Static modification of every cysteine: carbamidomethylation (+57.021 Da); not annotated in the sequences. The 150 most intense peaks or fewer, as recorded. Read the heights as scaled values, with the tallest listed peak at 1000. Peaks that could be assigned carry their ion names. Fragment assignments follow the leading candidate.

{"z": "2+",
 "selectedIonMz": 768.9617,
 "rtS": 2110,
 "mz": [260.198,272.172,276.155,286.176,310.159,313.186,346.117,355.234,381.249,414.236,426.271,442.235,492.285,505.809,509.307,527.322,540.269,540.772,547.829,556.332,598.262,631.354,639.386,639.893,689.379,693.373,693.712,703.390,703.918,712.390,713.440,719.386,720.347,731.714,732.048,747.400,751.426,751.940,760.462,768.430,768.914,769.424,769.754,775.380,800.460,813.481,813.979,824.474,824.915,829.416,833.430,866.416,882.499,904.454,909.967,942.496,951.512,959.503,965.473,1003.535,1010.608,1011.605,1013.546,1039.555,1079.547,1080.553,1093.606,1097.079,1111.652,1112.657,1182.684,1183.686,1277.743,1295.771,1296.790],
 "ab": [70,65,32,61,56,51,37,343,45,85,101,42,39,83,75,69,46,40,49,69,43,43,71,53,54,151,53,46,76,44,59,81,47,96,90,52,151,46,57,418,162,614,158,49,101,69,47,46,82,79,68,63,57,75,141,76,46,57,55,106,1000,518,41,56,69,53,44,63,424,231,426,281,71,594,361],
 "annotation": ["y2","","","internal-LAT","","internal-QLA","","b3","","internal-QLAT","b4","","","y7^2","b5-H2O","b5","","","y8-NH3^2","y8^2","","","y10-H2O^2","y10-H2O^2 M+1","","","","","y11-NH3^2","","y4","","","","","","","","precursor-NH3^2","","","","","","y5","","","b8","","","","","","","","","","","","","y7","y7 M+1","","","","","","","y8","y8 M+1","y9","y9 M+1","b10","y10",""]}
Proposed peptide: LQLATPLSK(bio)VLK
Reliability: 90%
Mods: biotinylation on K9
Elemental formula: C71H125N17O18S
Protein match: DNA 3'-5' helicase II (BHS09_27440, A0AAE6G3R7)
Protein positions: 410-421
Protein's organism: Myxococcus xanthus

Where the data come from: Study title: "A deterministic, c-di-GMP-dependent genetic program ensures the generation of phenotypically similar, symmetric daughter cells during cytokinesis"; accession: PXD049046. The sample was obtained from Myxococcus xanthus. Experimental condition: material: cells; treatment: biotin 100 µM and cephalexin 35 µg/ml; time: 4 h; medium: 1% CTT liquid medium; extract: streptavidin enrichment of biotinylated proteins, on-bead tryptic digest. Digested with trypsin. Acquisition: HCD on Orbitrap Exploris 480.